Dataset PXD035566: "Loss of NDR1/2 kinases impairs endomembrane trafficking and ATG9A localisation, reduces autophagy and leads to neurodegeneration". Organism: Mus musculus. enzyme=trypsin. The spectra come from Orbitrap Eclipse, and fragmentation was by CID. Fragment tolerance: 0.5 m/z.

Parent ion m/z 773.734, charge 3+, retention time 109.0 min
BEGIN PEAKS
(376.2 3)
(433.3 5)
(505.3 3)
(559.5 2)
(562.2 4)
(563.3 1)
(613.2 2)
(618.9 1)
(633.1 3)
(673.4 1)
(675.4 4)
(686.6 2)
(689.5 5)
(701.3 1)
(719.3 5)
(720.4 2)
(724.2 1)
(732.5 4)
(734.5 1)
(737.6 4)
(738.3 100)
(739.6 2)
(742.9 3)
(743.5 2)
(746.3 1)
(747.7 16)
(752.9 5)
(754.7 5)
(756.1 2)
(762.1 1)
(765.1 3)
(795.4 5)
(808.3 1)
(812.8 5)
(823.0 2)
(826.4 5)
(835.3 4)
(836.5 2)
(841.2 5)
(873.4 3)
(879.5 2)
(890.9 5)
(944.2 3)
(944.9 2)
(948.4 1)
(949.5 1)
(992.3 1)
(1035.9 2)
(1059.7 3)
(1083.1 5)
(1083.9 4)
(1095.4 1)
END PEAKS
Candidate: (+229.16)-C(+57.02)GIIH(+15.99)PGEDFLC(+57.02)LEGK(+229.16)
Probability correct: 0.40
Also possible: (+229.16)-C(+57.02)GILH(+15.99)PGEDFLC(+57.02)LEGK(+229.16) (prob. 0.40); other (prob. 0.20)
Mass alone cannot separate the I and L versions.
Ions assigned, taking the likeliest candidate: {"y1": 376.2, "y2": 433.3, "y3": 562.2, "y4": 675.4, "y11²⁺": 747.7, "b5": 826.4, "b11²⁺": 742.9, "b13²⁺": 879.5, "y11-H2O²⁺": 738.3, "y3 M+1": 563.3}